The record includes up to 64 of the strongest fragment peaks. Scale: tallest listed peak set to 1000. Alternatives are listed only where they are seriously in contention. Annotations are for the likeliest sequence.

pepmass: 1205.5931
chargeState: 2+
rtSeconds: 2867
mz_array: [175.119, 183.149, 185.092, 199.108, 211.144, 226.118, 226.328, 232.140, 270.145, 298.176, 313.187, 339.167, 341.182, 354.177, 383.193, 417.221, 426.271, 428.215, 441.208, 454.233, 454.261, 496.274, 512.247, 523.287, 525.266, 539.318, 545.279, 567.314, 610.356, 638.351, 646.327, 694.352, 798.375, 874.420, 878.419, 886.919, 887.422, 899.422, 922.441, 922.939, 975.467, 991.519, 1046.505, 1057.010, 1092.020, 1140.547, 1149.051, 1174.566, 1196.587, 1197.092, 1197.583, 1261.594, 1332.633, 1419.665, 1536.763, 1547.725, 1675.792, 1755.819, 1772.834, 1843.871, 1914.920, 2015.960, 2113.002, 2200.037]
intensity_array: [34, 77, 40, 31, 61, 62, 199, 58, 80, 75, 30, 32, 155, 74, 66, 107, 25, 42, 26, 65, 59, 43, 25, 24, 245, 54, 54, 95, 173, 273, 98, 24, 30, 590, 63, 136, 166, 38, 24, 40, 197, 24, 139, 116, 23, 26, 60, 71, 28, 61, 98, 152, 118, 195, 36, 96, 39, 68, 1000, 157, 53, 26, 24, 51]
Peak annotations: 175.119 -> y1 | 232.140 -> y2 | 417.221 -> y4 | 545.279 -> y5 | 646.327 -> y6 | 874.420 -> y8 | 975.467 -> y9 | 1046.505 -> y10 | 1174.566 -> y11 | 1261.594 -> y12 | 1332.633 -> y13 | 1419.665 -> y14 | 1547.725 -> y15 | 1675.792 -> y16 | 1772.834 -> y17 | 886.919 -> y17²⁺ | 1843.871 -> y18 | 922.441 -> y18²⁺ | 1914.920 -> y19 | 2015.960 -> y20 | 2113.002 -> y21 | 1057.010 -> y21²⁺ | 2200.037 -> y22 | 1149.051 -> y23²⁺ | 211.144 -> b2 | 298.176 -> b3 | 496.274 -> b5 | 567.314 -> b6 | 638.351 -> b7 | 991.519 -> b10 | 1536.763 -> b16 | 1755.819 -> y17-NH3 | 1092.020 -> y22-NH3²⁺ | 1140.547 -> y23-NH3²⁺ | 183.149 -> a2 | 539.318 -> a6 | 610.356 -> a7 | 1196.587 -> parent-H2O²⁺ | 185.092 -> internal-PS | 199.108 -> internal-PT | 226.118 -> internal-PQ | 270.145 -> internal-PTA | 341.182 -> internal-PTAA | 354.177 -> internal-PQQ | 383.193 -> internal-PSPT | 441.208 -> internal-PQQS | 454.233 -> internal-PSPTA | 512.247 -> internal-PQQSA | 525.266 -> internal-PSPTAA | 887.422 -> y17²⁺ iso1 | 922.939 -> y18²⁺ iso1 | 1197.092 -> parent-H2O²⁺ iso1 | 1197.583 -> parent-H2O²⁺ iso2
Candidate: LPSPTAAPQQSASQATPMTQGQGR
Confidence: very high, 99%
Also possible: none
Mods: none
Bond coverage: 21 of 23
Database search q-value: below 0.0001
From protein: Synapsin-1 (Syn1, P09951)
Protein positions: 506-529
Organism: Rattus norvegicus
Precursor neutral mass: 2409.172 Da
Order not fixed by the main ion series: P17-M18, G21-Q22

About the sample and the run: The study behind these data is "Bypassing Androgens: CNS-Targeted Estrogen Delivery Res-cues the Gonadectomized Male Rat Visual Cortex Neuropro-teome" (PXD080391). The origin of the sample is Rattus norvegicus. For digestion, trypsin was used. These spectra were measured on Orbitrap Exploris 480.